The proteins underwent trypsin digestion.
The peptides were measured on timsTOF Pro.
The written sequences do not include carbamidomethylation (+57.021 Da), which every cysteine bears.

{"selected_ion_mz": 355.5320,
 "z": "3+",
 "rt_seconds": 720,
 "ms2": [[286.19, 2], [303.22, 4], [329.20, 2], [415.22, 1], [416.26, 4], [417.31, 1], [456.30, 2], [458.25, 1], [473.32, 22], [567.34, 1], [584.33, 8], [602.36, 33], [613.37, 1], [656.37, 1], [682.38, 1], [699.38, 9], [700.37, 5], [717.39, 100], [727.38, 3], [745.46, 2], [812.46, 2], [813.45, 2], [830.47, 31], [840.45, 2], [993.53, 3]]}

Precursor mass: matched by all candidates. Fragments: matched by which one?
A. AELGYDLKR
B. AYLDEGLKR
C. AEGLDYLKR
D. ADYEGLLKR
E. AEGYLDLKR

The answer is B. Matching the b and y ions to the spectrum gives 2 for A, 6 for B, 2 for C, 2 for D and 2 for E.

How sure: firm
What each peak is:
m/z 286.19: y2-NH3
m/z 303.22: y2
m/z 456.30: y4-NH3
m/z 473.32: y4
m/z 602.36: y5
m/z 699.38: y6-H2O
m/z 700.37: y6-NH3
m/z 717.39: y6
m/z 812.46: y7-H2O
m/z 813.45: y7-NH3
m/z 830.47: y7
m/z 993.53: y8